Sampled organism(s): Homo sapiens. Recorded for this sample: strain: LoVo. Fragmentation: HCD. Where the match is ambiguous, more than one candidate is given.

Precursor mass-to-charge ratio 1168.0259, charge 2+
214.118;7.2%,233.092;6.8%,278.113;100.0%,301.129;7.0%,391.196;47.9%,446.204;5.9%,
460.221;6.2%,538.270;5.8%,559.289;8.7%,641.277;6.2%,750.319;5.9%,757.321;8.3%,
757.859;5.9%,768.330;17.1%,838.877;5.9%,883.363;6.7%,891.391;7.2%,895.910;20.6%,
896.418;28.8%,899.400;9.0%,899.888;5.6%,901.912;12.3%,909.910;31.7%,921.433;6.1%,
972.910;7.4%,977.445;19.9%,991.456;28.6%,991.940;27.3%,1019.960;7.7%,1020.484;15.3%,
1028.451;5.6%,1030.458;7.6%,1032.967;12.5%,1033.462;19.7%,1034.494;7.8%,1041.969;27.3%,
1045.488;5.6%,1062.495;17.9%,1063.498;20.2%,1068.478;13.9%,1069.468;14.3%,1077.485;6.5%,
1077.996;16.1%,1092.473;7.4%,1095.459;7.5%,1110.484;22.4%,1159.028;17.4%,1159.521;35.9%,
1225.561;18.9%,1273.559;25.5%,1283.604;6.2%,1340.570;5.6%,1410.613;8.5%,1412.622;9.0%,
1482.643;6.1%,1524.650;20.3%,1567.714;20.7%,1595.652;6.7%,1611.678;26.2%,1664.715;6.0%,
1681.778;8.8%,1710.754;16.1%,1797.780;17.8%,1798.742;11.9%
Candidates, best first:
* YNLFSVSNHYGGLDGGHYTAY, probability 0.99
Modified residues: none
Formula: C107H143N27O33
Theoretical neutral mass: 2334.0342 Da
Backbone bonds with an ion: 16 of 20
From protein: Ubiquitin carboxyl-terminal hydrolase 8 (USP8, P40818)
Taxon: Homo sapiens
Order taken from the database: Y1-N2, G11-L13
Assigned peaks: 768.330 y7; 883.363 y8 +D; 1110.484 y11 +GGL; 1273.559 y12 +Y; 1410.613 y13 +H; 1524.650 y14 +N; 1611.678 y15 +S; 1710.754 y16 +V; 1797.780 y17 +S; 899.400 y17(2+); 278.113 b2 +YN; 391.196 b3 +L; 538.270 b4 +F; 1062.495 b9; 1225.561 b10 +Y; 1567.714 b14; 1681.778 b16 +GG; 909.910 b17(2+) +H; 991.456 b18(2+) +Y; 1041.969 b19(2+) +T; 1077.485 b20(2+) +A; 750.319 y7-18; 1092.473 y11-18; 1077.996 y20-17(2+); 1045.488 b9-17; 1664.715 b16-17; 1032.967 b19-18(2+); 1033.462 b19-17(2+); 1068.478 b20-18(2+); 1159.028 parent-18(2+); 1159.521 parent-17(2+); 301.129 int. HY; 1063.498 b9 iso1